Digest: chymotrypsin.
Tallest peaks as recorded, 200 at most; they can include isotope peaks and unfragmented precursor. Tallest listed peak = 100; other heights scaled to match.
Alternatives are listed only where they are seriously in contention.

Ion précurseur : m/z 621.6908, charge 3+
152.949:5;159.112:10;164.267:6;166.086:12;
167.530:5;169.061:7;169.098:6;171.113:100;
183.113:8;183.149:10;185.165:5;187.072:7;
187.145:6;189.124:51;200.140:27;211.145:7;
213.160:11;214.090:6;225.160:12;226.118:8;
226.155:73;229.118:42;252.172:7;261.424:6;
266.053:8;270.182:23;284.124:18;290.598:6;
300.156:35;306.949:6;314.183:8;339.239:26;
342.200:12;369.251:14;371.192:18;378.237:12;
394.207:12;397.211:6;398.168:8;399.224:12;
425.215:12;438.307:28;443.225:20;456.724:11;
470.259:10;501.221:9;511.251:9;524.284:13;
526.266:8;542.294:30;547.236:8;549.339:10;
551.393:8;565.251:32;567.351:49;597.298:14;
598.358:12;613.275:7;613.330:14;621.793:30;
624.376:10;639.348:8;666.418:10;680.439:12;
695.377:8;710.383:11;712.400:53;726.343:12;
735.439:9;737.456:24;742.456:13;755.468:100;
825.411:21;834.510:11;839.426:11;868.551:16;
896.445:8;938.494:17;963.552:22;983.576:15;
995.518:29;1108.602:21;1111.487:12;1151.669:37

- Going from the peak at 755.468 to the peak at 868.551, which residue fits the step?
  The gap amounts to 113.083; the matching residue is leucine or isoleucine (L/I) at residue mass 113.084.

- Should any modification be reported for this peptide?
  Modifications to report: none.

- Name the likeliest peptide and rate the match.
  VAVEAKNPADLPKLVEGL (almost certain)

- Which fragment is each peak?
  y2 189.12 | y7 755.47 | y7(2+) 378.24 | y8 868.55 | y9 983.58 | y11 1151.67 | b2 171.11 | b3 270.18 | b4 399.22 | b5 470.26 | b6 598.36 | b7 712.40 | b10 995.52 | b11 1108.60 | y3-H2O 300.16 | y7-H2O 737.46 | b3-H2O 252.17 | b7-NH3 695.38 | internal PAD 284.12 | internal AKN 314.18 | internal LPK 339.24 | internal LVE 342.20 | internal AVEA 371.19 | internal PADL 397.21 | internal NPAD 398.17 | internal PKLV 438.31 | internal EAKN 443.23 | internal PKLVE 567.35 | internal PKLVEG 624.38

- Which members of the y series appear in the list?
  y2, y7, y8, y9 and y11.

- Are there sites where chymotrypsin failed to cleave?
  Cleavage was missed after L14, for a total of 1.

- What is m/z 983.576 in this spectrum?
  For m/z 983.576, the assignment is y9: the last 9 residues (DLPKLVEGL), charge 1+.

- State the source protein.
  Elongation factor 2 (eef-2, P29691), residues 501 to 518.